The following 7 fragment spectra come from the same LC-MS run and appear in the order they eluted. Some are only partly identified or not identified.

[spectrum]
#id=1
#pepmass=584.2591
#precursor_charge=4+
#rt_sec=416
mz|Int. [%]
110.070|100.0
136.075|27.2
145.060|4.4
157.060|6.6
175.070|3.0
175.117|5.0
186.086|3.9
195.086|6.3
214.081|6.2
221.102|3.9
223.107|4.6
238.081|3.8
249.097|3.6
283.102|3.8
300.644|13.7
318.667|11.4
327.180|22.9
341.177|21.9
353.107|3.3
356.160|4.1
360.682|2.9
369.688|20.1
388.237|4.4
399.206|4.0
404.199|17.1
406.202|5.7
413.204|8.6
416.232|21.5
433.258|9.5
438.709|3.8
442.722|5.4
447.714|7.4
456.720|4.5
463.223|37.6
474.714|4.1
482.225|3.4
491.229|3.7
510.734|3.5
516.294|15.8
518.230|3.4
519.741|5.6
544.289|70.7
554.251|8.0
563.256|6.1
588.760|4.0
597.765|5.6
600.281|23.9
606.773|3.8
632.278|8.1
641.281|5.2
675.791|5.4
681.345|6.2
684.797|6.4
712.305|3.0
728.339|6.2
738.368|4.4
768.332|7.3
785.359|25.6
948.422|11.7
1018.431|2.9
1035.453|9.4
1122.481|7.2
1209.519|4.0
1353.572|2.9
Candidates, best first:
  [TMT6plex]-GEQHGS[Dehydrated]SSGSSSSYGQHGSGSR [30%]
  [TMT6plex]-GEQHGSSS[Dehydrated]GSSSSYGQHGSGSR [30%]
  [TMT6plex]-GEQHGSS[Dehydrated]SGSSSSYGQHGSGSR [25%]
The peaks do not settle the modification site.
Fragment assignments (best match): 175.117 = y1; 406.202 = y4; 463.223 = y5; 600.281 = y6; 300.644 = y6++; 728.339 = y7; 785.359 = y8; 948.422 = y9; 474.714 = y9++; 1035.453 = y10; 518.230 = y10++; 1122.481 = y11; 1209.519 = y12; 1353.572 = y14; 416.232 = b2; 544.289 = b3; 681.345 = b4; 341.177 = b4++; 738.368 = b5; 369.688 = b5++; 404.199 = b6++; 447.714 = b7++; 491.229 = b8++; 519.741 = b9++; 563.256 = b10++; 606.773 = b11++; 223.107 = y5-H2O++; 356.160 = y7-NH3++; 768.332 = y8-NH3; 1018.431 = y10-NH3; 360.682 = b5-H2O++; 438.709 = b7-H2O++; 482.225 = b8-H2O++; 510.734 = b9-H2O++; 554.251 = b10-H2O++; 597.765 = b11-H2O++; 641.281 = b12-H2O++; 684.797 = b13-H2O++; 388.237 = a2; 516.294 = a3; 145.060 = internal SG; 157.060 = internal S[Dehydrated]S; 175.070 = internal SS; 186.086 = internal GQ; 195.086 = internal HG; 214.081 = internal GS[Dehydrated]S; 110.070 = H immonium; 136.075 = Y immonium

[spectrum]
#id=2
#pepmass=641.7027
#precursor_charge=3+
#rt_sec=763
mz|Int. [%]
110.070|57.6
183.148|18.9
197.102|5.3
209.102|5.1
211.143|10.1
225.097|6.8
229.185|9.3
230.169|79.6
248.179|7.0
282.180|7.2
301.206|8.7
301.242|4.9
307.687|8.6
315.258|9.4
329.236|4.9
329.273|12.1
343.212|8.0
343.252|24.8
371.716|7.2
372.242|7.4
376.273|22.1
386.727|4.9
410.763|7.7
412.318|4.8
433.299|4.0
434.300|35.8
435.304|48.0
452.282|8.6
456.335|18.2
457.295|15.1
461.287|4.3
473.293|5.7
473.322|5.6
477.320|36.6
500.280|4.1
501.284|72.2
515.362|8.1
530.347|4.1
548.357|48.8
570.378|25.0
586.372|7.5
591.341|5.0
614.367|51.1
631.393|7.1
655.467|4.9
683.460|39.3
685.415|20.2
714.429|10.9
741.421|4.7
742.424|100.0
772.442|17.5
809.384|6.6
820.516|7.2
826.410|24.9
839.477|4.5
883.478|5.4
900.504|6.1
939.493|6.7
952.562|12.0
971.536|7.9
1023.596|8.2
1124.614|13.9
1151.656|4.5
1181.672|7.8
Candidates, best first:
  [TMT6plex]-AAEIQPLAQSHATK[TMT6plex] [99%]
Modifications: a TMT 6/10/11-plex tag on the N-terminus and a TMT 6/10/11-plex tag on K14
Fragment assignments: 376.273 = y1; 477.320 = y2; 548.357 = y3; 685.415 = y4; 343.212 = y4++; 772.442 = y5; 386.727 = y5++; 900.504 = y6; 971.536 = y7; 1181.672 = y9; 591.341 = y9++; 301.206 = b1; 372.242 = b2; 501.284 = b3; 614.367 = b4; 742.424 = b5; 839.477 = b6; 952.562 = b7; 1023.596 = b8; 1151.656 = b9; 530.347 = y3-H2O; 883.478 = y6-NH3; 473.293 = a3; 586.372 = a4; 714.429 = a5; 183.148 = internal PL-CO; 197.102 = internal SH-CO; 209.102 = internal HA; 211.143 = internal PL; 225.097 = internal SH; 282.180 = internal PLA; 452.282 = internal IQPL; 110.070 = H immonium; 230.169 = tag ion

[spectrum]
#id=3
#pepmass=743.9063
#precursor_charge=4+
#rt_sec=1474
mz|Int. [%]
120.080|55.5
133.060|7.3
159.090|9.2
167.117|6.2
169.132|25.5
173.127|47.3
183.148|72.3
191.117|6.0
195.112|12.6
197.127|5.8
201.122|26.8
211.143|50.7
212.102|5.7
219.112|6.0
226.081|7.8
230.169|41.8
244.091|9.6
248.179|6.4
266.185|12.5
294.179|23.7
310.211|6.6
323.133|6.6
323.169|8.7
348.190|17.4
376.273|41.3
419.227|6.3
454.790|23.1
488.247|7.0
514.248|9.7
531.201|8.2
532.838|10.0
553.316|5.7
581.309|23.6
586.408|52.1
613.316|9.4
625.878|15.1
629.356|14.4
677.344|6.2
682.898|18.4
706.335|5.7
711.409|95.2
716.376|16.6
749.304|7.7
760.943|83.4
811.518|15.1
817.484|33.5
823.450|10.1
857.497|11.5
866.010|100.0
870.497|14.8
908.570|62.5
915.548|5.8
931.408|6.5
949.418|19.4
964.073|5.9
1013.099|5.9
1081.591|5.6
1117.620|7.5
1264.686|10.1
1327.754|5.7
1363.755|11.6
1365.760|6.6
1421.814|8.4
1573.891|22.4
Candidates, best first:
  SLFASAENEPPVPLVGNWRPPQPIK[TMT6plex] [99%]
Modifications: a TMT 6/10/11-plex tag on K25
Fragment assignments: 376.273 = y1; 586.408 = y3; 811.518 = y5; 908.570 = y6; 454.790 = y6++; 532.838 = y7++; 625.878 = y8++; 682.898 = y9++; 1421.814 = y10; 711.409 = y10++; 760.943 = y11++; 817.484 = y12++; 866.010 = y13++; 915.548 = y14++; 964.073 = y15++; 201.122 = b2; 348.190 = b3; 419.227 = b4; 706.335 = b7; 949.418 = b9; 857.497 = y13-NH3++; 488.247 = b5-H2O; 931.408 = b9-H2O; 173.127 = a2; 167.117 = internal PP-CO; 169.132 = internal PV-CO; 183.148 = internal PL-CO; 191.117 = internal FA-CO; 195.112 = internal PP; 197.127 = internal PV; 211.143 = internal PL; 219.112 = internal FA; 226.081 = internal EN-H2O; 244.091 = internal EN; 294.179 = internal PPV; 310.211 = internal VPL; 323.169 = internal PPQ; 514.248 = internal GNWR; 120.080 = F immonium; 159.090 = W immonium; 230.169 = tag ion

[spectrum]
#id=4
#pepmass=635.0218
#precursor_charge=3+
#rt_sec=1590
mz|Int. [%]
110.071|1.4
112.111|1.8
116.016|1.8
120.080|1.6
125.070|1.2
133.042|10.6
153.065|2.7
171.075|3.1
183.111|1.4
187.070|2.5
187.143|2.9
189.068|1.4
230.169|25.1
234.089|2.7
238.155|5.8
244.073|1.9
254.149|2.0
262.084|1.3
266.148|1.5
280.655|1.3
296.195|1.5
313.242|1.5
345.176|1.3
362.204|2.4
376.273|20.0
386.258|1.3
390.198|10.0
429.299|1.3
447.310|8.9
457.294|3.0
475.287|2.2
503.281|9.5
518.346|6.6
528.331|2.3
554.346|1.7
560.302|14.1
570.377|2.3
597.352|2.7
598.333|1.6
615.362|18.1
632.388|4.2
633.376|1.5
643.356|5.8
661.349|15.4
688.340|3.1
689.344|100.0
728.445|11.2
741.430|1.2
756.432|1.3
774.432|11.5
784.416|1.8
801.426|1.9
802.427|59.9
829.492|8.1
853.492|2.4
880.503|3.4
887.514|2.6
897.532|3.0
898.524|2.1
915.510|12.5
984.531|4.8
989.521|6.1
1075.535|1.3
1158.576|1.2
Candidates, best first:
  [TMT6plex]-C[Carbamidomethyl]LGELIC[Carbamidomethyl]T[Dehydrated]LNAAK[TMT6plex] [90%]
Modifications: a TMT 6/10/11-plex tag on the N-terminus, carbamidomethylation on C1, carbamidomethylation on C7, dehydration on T8 and a TMT 6/10/11-plex tag on K13
Fragment assignments: 376.273 = y1; 447.310 = y2; 518.346 = y3; 632.388 = y4; 390.198 = b1; 503.281 = b2; 560.302 = b3; 689.344 = b4; 802.427 = b5; 915.510 = b6; 1075.535 = b7; 1158.576 = b8; 429.299 = y2-H2O; 615.362 = y4-NH3; 728.445 = y5-NH3; 784.416 = b5-H2O; 362.204 = a1; 475.287 = a2; 661.349 = a4; 774.432 = a5; 887.514 = a6; 187.070 = internal GE; 244.073 = internal C[Carbamidomethyl]T[Dehydrated]; 133.042 = C(cam) immonium; 230.169 = tag ion

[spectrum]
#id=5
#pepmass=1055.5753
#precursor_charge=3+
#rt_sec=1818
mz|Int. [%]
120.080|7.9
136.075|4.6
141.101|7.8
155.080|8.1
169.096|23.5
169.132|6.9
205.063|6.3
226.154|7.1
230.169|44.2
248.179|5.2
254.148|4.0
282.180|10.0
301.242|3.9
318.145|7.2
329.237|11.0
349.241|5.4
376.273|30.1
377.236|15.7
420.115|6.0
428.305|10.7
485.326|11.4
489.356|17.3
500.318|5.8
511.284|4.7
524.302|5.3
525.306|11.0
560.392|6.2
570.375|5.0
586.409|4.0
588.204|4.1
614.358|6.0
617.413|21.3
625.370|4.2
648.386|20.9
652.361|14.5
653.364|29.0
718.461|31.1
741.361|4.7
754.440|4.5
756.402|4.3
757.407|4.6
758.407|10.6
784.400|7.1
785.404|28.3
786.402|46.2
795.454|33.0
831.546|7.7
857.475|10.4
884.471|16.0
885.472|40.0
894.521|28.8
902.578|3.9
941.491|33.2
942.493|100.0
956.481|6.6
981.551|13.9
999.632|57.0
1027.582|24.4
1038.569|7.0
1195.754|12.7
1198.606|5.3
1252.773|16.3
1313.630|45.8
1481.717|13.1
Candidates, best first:
  [TMT6plex]-VVGYFVSGC[Carbamidomethyl]DPAIM[Oxidation]GIGPVPAITGALK[TMT6plex] isolated at M+1 [99%]
Modifications: a TMT 6/10/11-plex tag on the N-terminus, carbamidomethylation on C9, oxidation on M14 and a TMT 6/10/11-plex tag on K27
Fragment assignments: 376.273 = y1; 489.356 = y2; 560.392 = y3; 617.413 = y4; 718.461 = y5; 831.546 = y6; 902.578 = y7; 999.632 = y8; 500.318 = y8++; 1195.754 = y10; 1252.773 = y11; 329.237 = b1; 428.305 = b2; 485.326 = b3; 648.386 = b4; 795.454 = b5; 894.521 = b6; 981.551 = b7; 1038.569 = b8; 1198.606 = b9; 1313.630 = b10; 1481.717 = b12; 301.242 = a1; 141.101 = internal PA-CO; 155.080 = internal GP; 169.096 = internal PA; 205.063 = internal M[Oxidation]G; 254.148 = internal GPV; 282.180 = internal PAI; 318.145 = internal IM[Oxidation]G; 420.115 = internal SGC[Carbamidomethyl]D; 511.284 = internal PAITGA; 120.080 = F immonium; 136.075 = Y immonium; 230.169 = tag ion

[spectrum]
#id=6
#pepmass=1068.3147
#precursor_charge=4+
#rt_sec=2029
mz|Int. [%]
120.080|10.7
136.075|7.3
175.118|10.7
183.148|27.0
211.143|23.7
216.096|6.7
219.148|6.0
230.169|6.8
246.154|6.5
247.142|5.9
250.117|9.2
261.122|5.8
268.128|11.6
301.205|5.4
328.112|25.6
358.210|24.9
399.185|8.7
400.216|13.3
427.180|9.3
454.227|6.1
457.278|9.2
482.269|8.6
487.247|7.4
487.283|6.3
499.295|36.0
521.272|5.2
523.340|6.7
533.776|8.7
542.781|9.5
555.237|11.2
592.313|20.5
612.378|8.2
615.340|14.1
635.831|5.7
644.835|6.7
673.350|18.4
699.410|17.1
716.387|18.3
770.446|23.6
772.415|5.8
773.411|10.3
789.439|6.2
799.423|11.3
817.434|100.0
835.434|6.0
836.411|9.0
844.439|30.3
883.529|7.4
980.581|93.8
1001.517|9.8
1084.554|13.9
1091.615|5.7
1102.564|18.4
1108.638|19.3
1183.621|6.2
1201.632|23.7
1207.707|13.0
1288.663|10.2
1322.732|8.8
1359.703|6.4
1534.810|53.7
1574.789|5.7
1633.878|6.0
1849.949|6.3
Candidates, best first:
  [TMT6plex]-AWQTTPSTVSATNLIYPIFVTDVPDDVQPIASLPGVAR isolated at M+1 [99%]
Modifications: a TMT 6/10/11-plex tag on the N-terminus
Fragment assignments: 175.118 = y1; 246.154 = y2; 499.295 = y5; 612.378 = y6; 699.410 = y7; 770.446 = y8; 883.529 = y9; 980.581 = y10; 1108.638 = y11; 1207.707 = y12; 1322.732 = y13; 1534.810 = y15; 1633.878 = y16; 1849.949 = y18; 301.205 = b1; 487.283 = b2; 615.340 = b3; 716.387 = b4; 817.434 = b5; 1001.517 = b7; 1102.564 = b8; 1201.632 = b9; 1288.663 = b10; 1359.703 = b11; 1574.789 = b13; 482.269 = y5-NH3; 1091.615 = y11-NH3; 799.423 = b5-H2O; 1084.554 = b8-H2O; 1183.621 = b9-H2O; 789.439 = a5; 183.148 = internal PI-CO; 211.143 = internal PI; 216.096 = internal TN; 219.148 = internal FV-CO; 247.142 = internal FV; 261.122 = internal YP; 328.112 = internal PDD; 358.210 = internal PIF; 400.216 = internal ATNL; 427.180 = internal DVPD; 457.278 = internal PIFV; 521.272 = internal YPIF; 555.237 = internal PDDVQ; 673.350 = internal PIFVTD; 120.080 = F immonium; 136.075 = Y immonium; 230.169 = tag ion

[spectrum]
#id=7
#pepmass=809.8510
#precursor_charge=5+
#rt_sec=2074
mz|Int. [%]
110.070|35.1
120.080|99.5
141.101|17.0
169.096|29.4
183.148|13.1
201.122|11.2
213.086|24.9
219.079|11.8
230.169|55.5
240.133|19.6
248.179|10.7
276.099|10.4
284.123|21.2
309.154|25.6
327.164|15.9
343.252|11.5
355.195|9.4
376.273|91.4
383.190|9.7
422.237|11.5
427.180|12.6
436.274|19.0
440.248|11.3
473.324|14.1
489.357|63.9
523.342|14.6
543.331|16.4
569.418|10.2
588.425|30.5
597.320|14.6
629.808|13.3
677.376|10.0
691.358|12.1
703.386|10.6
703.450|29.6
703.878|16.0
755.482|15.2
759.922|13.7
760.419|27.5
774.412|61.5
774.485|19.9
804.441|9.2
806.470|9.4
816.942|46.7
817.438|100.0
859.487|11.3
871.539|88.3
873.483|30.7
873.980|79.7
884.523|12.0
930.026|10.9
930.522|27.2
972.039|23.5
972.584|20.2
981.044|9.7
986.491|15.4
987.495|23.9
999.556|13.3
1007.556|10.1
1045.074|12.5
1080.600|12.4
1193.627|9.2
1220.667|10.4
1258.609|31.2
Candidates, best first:
  [TMT6plex]-LLLADEN[Deamidated]GHVGGINLLTAGAM[Oxidation]AGVPAASLVTPADVIK[TMT6plex] isolated at M+1 [90%]
Modifications: a TMT 6/10/11-plex tag on the N-terminus, deamidation on N7, oxidation on M21 and a TMT 6/10/11-plex tag on K37
Fragment assignments: 376.273 = y1; 489.357 = y2; 588.425 = y3; 703.450 = y4; 774.485 = y5; 871.539 = y6; 436.274 = y6++; 972.584 = y7; 343.252 = b1; 569.418 = b3; 755.482 = b5; 884.523 = b6; 999.556 = b7; 1193.627 = b9; 597.320 = b9++; 703.878 = b12++; 760.419 = b13++; 817.438 = b14++; 873.980 = b15++; 930.522 = b16++; 981.044 = b17++; 1045.074 = b19++; 1080.600 = b20++; 972.039 = b17-H2O++; 1007.556 = b18-H2O++; 141.101 = internal PA-CO; 169.096 = internal PA; 201.122 = internal SL; 219.079 = internal AM[Oxidation]; 240.133 = internal PAA; 276.099 = internal GAM[Oxidation]; 284.123 = internal PAD; 327.164 = internal PAAS; 383.190 = internal PADV; 440.248 = internal PAASL; 110.070 = H immonium; 230.169 = tag ion

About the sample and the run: They suggest casein labelled with tandem mass tags (TMT) and measured in four runs, possibly as a method or standard test. For digestion, trypsin was used. Tandem mass spectra were obtained by HCD.